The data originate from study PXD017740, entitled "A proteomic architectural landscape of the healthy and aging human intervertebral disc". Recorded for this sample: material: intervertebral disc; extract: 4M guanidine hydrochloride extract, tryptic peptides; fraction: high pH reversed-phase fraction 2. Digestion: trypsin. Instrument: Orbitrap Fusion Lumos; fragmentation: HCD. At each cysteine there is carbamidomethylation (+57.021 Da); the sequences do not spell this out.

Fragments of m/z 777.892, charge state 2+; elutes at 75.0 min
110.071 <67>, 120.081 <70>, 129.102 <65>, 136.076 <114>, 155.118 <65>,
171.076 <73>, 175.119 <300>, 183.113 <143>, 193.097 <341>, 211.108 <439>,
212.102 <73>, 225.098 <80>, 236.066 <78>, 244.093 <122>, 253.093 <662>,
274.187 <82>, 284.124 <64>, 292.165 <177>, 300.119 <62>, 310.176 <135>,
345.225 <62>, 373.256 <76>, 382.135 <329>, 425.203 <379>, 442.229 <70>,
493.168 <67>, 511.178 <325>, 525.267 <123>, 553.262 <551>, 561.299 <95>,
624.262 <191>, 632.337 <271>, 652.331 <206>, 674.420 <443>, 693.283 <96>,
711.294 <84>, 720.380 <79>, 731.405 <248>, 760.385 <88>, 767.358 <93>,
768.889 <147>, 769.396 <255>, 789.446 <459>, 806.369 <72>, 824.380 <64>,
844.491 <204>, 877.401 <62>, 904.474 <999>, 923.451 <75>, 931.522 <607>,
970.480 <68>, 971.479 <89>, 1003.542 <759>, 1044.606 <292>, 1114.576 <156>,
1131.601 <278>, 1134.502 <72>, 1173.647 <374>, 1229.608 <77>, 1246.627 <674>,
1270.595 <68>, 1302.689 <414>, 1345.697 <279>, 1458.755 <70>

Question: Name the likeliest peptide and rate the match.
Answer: DHEELSLVASEAVR
Chance of being right: 0.99
Alternatives: none

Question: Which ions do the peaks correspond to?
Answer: y1 175.119, y2 274.187, y3 345.225, y5 561.299, y6 632.337, y7 731.405, y8 844.491, y9 931.522, y10 1044.606, y11 1173.647, y12 1302.689, y13²⁺ 720.380, b2 253.093, b3 382.135, b4 511.178, b5 624.262, b6 711.294, b7 824.380, b8 923.451, b4-H2O 493.168, b6-H2O 693.283, b7-H2O 806.369, a2 225.098, precursor-H2O²⁺ 768.889, imm(H) 110.071, precursor-H2O²⁺+i 769.396